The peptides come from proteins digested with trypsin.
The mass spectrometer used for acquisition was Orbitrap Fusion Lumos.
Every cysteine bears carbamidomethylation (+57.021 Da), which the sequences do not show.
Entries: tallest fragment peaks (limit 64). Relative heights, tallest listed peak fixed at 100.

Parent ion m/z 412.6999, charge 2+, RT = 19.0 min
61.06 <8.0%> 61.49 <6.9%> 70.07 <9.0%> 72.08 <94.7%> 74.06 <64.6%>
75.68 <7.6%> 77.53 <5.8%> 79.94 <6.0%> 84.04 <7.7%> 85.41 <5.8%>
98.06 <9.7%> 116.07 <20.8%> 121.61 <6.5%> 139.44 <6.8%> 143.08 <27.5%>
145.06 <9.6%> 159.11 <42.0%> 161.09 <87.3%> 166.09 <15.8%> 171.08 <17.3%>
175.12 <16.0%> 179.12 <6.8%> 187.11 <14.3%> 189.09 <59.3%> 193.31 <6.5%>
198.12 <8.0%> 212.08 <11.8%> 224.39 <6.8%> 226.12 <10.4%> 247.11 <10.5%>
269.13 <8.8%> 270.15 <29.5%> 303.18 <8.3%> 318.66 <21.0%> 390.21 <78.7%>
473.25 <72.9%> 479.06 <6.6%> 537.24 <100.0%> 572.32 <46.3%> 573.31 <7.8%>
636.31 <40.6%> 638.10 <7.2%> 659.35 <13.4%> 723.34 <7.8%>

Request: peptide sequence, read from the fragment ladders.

Charge 2+ and m/z 412.6999 put the neutral mass of the precursor at 823.385 Da.

For the y series, read from the C-terminus and start from water plus a proton (19.018):
y1 175.12: +156.10 = R
y2 303.18: +128.06 = Q
y3 390.21: +87.03 = S
y4 537.24: +147.03 = M(+15.99)
y5 636.31: +99.07 = V
y6 723.34: +87.03 = S
Subtracting the last y ion from MH+: 101.05 = T

Calculated mass 823.386 Da; matched peptide TSVM(ox)SQR.

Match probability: 0.99
Peak assignments:
72.08	immonium V
74.06	a1
84.04	immonium Q-NH3
159.11	int. SV-CO
161.09	a2
171.08	b2-H2O
175.12	y1
187.11	int. SV
189.09	b2
247.11	int. VM(ox)
269.13	y4²⁺
270.15	b3-H2O
303.18	y2
318.66	y5²⁺
390.21	y3
473.25	y4-CH4SO
537.24	y4
572.32	y5-CH4SO
636.31	y5
659.35	y6-CH4SO
723.34	y6